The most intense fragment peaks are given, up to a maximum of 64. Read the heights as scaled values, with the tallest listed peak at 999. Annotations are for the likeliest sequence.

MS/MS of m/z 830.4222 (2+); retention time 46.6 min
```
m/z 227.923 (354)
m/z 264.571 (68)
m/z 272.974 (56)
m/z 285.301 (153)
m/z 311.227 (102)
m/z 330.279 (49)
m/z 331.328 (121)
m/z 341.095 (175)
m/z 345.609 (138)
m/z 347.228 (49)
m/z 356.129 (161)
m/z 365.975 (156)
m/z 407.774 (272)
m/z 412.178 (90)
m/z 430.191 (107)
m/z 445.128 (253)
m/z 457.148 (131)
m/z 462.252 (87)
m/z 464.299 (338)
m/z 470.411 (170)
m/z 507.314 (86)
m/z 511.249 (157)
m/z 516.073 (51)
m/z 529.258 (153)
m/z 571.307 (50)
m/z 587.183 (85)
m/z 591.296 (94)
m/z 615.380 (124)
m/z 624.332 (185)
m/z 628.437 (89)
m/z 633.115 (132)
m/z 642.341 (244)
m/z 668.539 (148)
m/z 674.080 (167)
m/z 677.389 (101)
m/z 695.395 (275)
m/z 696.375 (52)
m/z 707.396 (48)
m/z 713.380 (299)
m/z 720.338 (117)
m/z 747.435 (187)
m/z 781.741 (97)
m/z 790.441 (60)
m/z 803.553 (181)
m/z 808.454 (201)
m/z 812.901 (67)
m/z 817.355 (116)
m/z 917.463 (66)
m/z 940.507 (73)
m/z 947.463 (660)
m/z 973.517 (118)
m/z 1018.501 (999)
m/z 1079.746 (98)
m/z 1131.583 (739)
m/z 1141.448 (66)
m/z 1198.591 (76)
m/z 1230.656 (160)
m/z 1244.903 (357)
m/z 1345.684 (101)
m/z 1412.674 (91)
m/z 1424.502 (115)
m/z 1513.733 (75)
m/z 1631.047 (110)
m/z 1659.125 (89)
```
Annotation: 347.23 [y3+], 412.18 [b5-H2O+], 430.19 [b5+], 462.25 [y4+], 511.25 [b6-H2O+], 529.26 [b6+], 591.30 [y5+], 624.33 [b7-H2O+], 642.34 [b7+], 713.38 [b8+], 720.34 [y6+], 808.45 [b9-H2O+], 817.36 [y7-NH3+], 940.51 [b10+], 947.46 [y8+], 1018.50 [y9+], 1131.58 [y10+], 1198.59 [b12+], 1230.66 [y11+], 1345.68 [y12+], 1412.67 [b14+], 1513.73 [b15+]
What it could be:
1. SGGLDVLALNEEDVTK (very high)
Mods: none | Calculated mass: 1658.8363 Da | Error: -3.9 ppm | Share of listed intensity explained: 46% | Observed mass: 1658.830 Da | Order taken from the database: S1-L4, L9-N10

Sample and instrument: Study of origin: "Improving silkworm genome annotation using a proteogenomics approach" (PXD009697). Biological source: Bombyx mori. Proteins extracted, separated by SDS-PAGE, in-gel digested; peptides analysed by shotgun nanoflow LC-MS/MS on an Ettan MDLC system coupled to an LTQ-Orbitrap. Digested with trypsin. Tandem mass spectra were obtained on LTQ Orbitrap.